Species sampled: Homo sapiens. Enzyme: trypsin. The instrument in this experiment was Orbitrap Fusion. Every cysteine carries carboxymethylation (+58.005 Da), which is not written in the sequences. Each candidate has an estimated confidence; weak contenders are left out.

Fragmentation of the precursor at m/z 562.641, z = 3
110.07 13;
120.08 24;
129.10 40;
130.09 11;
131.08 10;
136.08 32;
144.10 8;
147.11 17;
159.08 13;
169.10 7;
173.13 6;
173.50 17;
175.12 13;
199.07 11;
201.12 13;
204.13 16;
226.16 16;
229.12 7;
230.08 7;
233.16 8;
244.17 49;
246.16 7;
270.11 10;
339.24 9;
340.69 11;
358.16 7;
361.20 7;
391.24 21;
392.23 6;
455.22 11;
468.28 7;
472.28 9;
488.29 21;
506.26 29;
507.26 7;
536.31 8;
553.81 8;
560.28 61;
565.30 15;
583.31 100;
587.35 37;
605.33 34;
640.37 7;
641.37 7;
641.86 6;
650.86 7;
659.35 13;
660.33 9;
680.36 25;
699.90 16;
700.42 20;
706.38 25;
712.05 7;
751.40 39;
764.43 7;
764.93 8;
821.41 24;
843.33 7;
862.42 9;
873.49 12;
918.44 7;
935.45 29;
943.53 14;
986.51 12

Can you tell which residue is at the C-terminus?
Lysine, i.e. K.

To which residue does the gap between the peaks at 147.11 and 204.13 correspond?
The peaks are 57.02 apart, matching glycine (G) with residue mass 57.02.

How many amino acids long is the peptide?
Its length is 16 residues.

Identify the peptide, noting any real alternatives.
ASEVEVKNEIVANVGK
Probability correct: 0.99

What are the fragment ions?
129.10 is y1-H2O | 130.09 is y1-NH3 | 131.08 is a2 | 147.11 is y1 | 159.08 is b2 | 204.13 is y2 | 270.11 is b3-H2O | 488.29 is y5 | 536.31 is y10++ | 587.35 is y6 | 641.37 is y12-H2O++ | 641.86 is y12-NH3++ | 699.90 is y13++ | 764.43 is y14++ | 764.93 is y14++ M+1 | 943.53 is y9
Probable second peptide in the scan: KPIEDPANDTVDFPK, charge 3, m/z 562.62; its peaks: 226.16 is b2 | 244.17 is y2 | 339.24 is b3 | 391.24 is y3 | 468.28 is b4 | 506.26 is y4 | 583.31 is b5 | 605.33 is y5 | 680.36 is b6 | 706.38 is y6 | 751.40 is b7 | 821.41 is y7 | 935.45 is y8